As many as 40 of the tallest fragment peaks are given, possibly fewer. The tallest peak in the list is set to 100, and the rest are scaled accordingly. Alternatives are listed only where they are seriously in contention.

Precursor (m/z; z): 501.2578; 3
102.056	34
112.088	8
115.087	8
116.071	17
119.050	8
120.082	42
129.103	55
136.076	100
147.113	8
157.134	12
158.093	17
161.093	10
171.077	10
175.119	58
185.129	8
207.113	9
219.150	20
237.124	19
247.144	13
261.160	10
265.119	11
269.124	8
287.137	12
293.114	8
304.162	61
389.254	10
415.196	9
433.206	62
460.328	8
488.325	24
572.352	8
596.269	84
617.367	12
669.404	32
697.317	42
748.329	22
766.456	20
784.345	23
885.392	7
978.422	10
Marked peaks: 175.12 y1 +R, 304.16 y2 +E, 433.21 y3 +E, 596.27 y4 +Y, 697.32 y5 +T, 784.35 y6 +S, 885.39 y7 +T, 389.25 b3 +KLF, 488.33 b4 +V, 617.37 b5 +E, 158.09 y1-NH3, 287.14 y2-NH3, 415.20 y3-H2O, 460.33 a4, 219.15 int FV-CO, 237.12 int TY-CO, 247.14 int FV, 261.16 int LF, 265.12 int TY, 293.11 int YE, 102.06 immonium E, 112.09 immonium R-NH3, 120.08 immonium F, 136.08 immonium Y
Peptide: KLFVETSTYEER, secure
Modifications: none; Intensity explained: 74%; Bond coverage: 9 of 11; Protein: Metalloprotease TldD/E C-terminal domain-containing protein (HMPREF9195_00436, A0AA87NSM9); Location: 424-435; Neutral mass: 1500.752 Da

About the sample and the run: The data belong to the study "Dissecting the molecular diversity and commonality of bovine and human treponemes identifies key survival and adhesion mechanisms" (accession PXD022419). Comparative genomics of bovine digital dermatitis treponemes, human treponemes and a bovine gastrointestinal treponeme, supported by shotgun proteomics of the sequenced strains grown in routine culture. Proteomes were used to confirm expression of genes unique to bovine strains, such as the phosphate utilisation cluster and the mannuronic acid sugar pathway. Sample details: material: cell pellet. Digestion protease: trypsin. Measurements were performed with Q Exactive as the instrument.